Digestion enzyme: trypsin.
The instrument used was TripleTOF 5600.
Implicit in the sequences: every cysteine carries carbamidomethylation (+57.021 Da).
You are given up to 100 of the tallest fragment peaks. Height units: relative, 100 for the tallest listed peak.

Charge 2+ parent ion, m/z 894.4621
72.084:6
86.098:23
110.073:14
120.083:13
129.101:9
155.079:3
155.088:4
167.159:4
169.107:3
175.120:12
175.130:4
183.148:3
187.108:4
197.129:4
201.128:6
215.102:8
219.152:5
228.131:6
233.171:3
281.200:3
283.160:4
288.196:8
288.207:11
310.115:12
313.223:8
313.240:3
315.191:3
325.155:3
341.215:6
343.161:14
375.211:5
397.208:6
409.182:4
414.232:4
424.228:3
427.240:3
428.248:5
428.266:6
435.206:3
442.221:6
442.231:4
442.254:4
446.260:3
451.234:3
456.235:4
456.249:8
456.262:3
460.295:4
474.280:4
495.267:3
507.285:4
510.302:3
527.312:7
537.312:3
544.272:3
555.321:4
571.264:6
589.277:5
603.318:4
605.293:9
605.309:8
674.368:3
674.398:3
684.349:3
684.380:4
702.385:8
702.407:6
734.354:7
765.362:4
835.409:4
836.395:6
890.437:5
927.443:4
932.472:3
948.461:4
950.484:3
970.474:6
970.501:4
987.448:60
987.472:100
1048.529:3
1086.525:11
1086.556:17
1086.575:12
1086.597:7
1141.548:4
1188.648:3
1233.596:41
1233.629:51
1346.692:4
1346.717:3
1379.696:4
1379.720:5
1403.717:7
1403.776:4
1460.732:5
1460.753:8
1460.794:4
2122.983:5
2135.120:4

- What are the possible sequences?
  VDLGGIFVPGVEGMELR (secure, 99%)

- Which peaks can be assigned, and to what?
  imm. L/I at 86.098; imm. F at 120.083; y1 at 175.120; a2 at 187.108; b2 at 215.102; y2 at 288.207; internal DLGG at 343.161; b5 at 442.231; b6-18 at 537.312; b6 at 555.321; y5 at 605.309; b7-18 at 684.380; b7 at 702.385; y6 at 734.354; y8 at 890.437; y9-17 at 970.474; y10 at 1086.556; y11 at 1233.629; y12 at 1346.717; y13 at 1403.717; y14 at 1460.753